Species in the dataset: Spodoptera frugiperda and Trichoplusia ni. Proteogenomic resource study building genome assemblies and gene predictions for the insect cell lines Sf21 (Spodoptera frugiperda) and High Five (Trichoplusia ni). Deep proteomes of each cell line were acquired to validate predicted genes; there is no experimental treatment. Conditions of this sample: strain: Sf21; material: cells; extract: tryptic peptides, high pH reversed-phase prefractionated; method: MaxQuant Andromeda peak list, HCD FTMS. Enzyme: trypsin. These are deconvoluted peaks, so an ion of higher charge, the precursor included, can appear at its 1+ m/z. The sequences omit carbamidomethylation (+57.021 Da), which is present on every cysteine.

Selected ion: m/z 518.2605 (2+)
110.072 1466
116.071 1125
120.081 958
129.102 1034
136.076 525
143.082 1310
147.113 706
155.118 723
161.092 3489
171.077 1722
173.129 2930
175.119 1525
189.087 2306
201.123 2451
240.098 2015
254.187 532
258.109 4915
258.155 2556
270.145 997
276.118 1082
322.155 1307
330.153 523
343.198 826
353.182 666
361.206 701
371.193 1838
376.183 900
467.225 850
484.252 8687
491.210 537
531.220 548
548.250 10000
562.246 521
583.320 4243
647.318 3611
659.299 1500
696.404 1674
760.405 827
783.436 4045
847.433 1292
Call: TSSIVPEM[+15.9949]R
Est. probability: 0.99
Modifications: oxidation on M8
Formula: C42H74N12O16S
Share of listed intensity explained: 77%
Cleavages seen: 6 of 8
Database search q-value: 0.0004
Matched peaks:
y1: 175.119
y2: 322.155
y4: 548.250
y5: 647.318
y6: 760.405
y7: 847.433
b2: 189.087
b3: 276.118
y2-CH4SO: 258.155
y4-CH4SO: 484.252
y4-NH3: 531.220
y5-CH4SO: 583.320
y6-CH4SO: 696.404
y7-CH4SO: 783.436
b2-H2O: 171.077
b3-H2O: 258.109
b4-H2O: 371.193
a2: 161.092
int. SI-CO: 173.129
int. SI: 201.123